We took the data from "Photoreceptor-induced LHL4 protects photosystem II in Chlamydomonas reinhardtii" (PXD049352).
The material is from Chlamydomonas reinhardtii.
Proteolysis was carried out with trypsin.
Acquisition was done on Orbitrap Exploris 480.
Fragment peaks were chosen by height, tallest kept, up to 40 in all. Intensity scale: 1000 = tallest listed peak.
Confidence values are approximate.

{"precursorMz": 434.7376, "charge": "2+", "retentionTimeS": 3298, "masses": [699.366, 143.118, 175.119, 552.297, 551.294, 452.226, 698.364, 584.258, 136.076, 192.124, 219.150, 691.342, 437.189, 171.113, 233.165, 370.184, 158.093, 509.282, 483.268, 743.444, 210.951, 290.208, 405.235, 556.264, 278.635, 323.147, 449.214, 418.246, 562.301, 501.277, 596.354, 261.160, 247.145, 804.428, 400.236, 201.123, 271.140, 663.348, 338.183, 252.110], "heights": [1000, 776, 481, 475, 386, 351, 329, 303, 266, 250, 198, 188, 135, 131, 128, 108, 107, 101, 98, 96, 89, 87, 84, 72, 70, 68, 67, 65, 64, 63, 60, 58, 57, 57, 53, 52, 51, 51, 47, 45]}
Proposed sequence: GLFVNYR
Probability correct: 99%
Formula: C41H61N11O10
Theoretical neutral mass: 867.4603 Da
Mass error: +0.4 ppm
Bond coverage: 5 of 6
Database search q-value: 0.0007
Protein match: YdbS-like PH domain-containing protein (CHLRE_08g358540v5, A0A2K3DG80)
Residues: 132-138
Observed mass: 867.461 Da
Order not fixed by the main ion series: G1-L2
Matched peaks:
imm Y 136.08
a2 143.12
y1-NH3 158.09
b2 171.11
y1 175.12
internal FV-CO 219.15
internal LF-CO 233.17
internal FV 247.15
internal LF 261.16
y2 338.18
y3 452.23
y4 551.29
y5 698.36
Probable co-eluting peptide: YRELELIHAR [z=3] - b3 449.21, b4 562.30, b5 691.34, b6 804.43